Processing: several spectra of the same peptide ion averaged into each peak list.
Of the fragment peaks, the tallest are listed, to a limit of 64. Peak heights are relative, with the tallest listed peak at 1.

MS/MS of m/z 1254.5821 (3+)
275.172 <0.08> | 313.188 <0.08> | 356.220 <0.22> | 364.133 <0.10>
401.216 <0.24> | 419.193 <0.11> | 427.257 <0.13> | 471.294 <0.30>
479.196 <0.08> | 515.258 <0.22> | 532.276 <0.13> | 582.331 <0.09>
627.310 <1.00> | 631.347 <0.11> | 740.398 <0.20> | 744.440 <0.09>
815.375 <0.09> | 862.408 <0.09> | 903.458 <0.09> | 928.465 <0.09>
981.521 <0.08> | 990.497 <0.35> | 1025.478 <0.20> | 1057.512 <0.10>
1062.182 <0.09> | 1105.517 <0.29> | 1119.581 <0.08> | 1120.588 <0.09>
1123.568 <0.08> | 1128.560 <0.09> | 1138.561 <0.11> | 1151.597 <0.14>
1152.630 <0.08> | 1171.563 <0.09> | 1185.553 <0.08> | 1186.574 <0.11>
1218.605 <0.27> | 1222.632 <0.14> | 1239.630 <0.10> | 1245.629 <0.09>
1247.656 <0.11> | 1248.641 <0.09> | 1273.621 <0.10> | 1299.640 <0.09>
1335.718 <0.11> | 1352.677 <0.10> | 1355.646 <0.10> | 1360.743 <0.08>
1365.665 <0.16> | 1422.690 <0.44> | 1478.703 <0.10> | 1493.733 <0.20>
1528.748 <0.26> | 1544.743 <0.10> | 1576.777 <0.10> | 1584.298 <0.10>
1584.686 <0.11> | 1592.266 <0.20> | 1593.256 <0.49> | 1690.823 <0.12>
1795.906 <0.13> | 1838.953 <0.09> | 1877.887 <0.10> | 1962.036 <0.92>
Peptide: YSMPVPMMNIIN(deam)GGEHADNN(deam)VDIQEFMIQPVGAK (40%); else YSMPVPMMNIIN(deam)GGEHADN(deam)NVDIQEFMIQPVGAK (30%); else YSMPVPMMN(deam)IINGGEHADNN(deam)VDIQEFMIQPVGAK (5%); else YSMPVPMMN(deam)IINGGEHADN(deam)NVDIQEFMIQPVGAK (5%)
Localization is not certain.
Organism: Escherichia coli
Ions assigned, taking the likeliest candidate:
mz,ion
471.294,y5
1690.823,y31 2+
1247.656,y11
1478.703,y27 2+
364.133,b3-H2O
1248.641,y11 iso1
1299.640,y24 2+
1128.560,y20 2+
1120.588,y10 iso1
582.331,y6-NH3
1119.581,y10
1360.743,y12
479.196,b4
275.172,y3
1185.553,y22 2+

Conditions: organism=Escherichia coli. Precursor fragmentation: HCD.